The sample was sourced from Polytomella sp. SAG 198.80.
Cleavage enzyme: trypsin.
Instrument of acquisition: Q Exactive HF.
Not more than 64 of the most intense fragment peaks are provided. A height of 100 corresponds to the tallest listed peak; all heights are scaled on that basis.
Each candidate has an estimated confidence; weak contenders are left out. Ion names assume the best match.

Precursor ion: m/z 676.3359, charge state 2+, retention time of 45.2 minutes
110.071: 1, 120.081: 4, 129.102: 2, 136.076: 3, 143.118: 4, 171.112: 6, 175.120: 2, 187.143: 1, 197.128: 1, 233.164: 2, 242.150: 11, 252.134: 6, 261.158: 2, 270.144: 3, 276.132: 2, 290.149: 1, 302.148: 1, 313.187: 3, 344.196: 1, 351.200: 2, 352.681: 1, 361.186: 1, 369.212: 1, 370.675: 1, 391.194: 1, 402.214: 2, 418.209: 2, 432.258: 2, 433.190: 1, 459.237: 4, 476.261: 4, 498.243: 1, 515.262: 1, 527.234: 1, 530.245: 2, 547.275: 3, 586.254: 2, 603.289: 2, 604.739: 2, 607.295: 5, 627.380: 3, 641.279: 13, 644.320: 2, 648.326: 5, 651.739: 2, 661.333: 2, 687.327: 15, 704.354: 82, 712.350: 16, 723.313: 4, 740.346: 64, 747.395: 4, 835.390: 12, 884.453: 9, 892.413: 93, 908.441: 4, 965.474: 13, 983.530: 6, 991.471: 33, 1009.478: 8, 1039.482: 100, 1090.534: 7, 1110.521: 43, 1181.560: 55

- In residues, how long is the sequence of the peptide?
  13 residues in total.

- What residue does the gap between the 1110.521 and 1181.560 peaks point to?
  Taking the difference yields 71.039, in agreement with alanine (A), residue mass 71.037.

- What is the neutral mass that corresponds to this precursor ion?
  That works out to 1350.657 Da: (m/z − 1.00728) × 2.

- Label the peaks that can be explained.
  immonium F 120.081 | a_2 143.118 | b_2 171.112 | y_1 175.120 | b_3 242.150 | AFG internal 276.132 | AAF internal 290.149 | GPF internal 302.148 | b_4 313.187 | y_6 2+ 352.681 | y_3-NH3 402.214 | FGMP internal 433.190 | y_4-NH3 459.237 | y_4 476.261 | PMGPF internal 530.245 | y_5 607.295 | y_6-NH3 687.327 | y_6 704.354 | y_7 835.390 | y_8 892.413 | y_9 1039.482 | y_10 1110.521 | y_11 1181.560

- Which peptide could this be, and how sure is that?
  - AVAAFGMPMGPFR, probability 99%